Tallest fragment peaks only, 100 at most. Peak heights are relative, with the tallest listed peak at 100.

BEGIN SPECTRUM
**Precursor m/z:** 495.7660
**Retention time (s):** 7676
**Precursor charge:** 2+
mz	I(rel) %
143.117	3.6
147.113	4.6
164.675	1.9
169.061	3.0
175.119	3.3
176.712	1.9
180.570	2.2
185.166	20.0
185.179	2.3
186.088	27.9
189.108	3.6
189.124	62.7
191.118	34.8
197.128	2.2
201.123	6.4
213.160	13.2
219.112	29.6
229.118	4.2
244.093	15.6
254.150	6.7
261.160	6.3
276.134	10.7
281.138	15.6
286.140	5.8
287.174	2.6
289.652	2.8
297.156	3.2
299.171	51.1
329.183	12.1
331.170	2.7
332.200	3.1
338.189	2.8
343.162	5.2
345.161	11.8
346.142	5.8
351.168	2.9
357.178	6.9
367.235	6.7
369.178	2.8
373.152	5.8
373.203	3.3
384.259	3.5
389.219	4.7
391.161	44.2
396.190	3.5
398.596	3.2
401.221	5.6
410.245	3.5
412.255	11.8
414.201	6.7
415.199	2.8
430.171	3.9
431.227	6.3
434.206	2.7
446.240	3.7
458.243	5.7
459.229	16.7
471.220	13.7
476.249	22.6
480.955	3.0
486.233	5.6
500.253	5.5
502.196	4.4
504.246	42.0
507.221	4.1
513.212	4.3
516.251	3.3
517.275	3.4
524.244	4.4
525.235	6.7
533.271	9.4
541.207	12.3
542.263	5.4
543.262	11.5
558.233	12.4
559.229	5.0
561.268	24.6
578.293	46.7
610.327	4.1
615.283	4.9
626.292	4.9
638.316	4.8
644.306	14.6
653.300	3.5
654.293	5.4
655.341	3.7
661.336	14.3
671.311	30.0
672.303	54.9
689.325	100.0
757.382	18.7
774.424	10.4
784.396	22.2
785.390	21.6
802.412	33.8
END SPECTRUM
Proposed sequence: FAGDLGQLVA, probability 99%
Theoretical neutral mass: 989.5182 Da | Share of listed intensity explained: 64% | Backbone bonds with an ion: 7 of 9 | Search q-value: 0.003 | Protein's organism: Escherichia coli | Measured neutral mass: 989.517 Da | Peptide ends: one end was not made by the enzyme | Stretches of unproven order: F1-A2, V9-A10
What each peak is:
689.33	b7
189.12	y2
672.30	b7-NH3
299.17	internal-LGQ
391.16	b4
504.25	b5
191.12	a2
802.41	b8
671.31	b7-H2O
219.11	b2
186.09	internal-GQ
561.27	b6
476.25	a5
784.40	b8-H2O
785.39	b8-NH3
185.17	internal-LV-CO
244.09	internal-AGD
213.16	internal-LV
412.26	y4-H2O
543.26	b6-H2O
276.13	b3
533.27	a6
357.18	internal-AGDL
414.20	internal-DLGQ
201.12	internal-DL-CO
373.15	b4-H2O
286.14	internal-GDL
486.23	b5-H2O
343.16	internal-GDLG
229.12	internal-DL

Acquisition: Conditions of this sample: organism: Bdellovibrio bacteriovorus; material: cells; extract: whole cell extract; method: Q Exactive, HCD, 120 min gradient. Protease used: trypsin. Ions fragmented via HCD.